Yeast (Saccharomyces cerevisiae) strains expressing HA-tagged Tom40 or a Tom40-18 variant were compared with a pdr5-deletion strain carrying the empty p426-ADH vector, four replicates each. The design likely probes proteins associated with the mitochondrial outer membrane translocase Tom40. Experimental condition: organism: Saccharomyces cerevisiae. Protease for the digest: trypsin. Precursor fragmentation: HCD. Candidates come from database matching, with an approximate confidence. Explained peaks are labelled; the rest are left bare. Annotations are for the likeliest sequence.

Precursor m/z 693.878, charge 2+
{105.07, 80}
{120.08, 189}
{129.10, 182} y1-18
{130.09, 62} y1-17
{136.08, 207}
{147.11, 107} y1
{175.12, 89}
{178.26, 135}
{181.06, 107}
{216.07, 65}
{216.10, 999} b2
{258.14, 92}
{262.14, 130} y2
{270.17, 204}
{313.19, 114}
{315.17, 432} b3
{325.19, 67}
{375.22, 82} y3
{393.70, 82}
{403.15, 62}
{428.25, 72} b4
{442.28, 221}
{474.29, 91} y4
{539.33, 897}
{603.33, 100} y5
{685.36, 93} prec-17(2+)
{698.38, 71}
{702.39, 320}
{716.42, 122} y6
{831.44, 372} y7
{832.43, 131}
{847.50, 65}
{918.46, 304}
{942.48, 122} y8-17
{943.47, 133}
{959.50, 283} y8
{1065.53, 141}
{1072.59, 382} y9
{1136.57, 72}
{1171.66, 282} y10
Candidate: SQVLQDIEVLDK - 99%
Molecular formula: C60H103N15O22; Theoretical neutral mass: 1385.7402 Da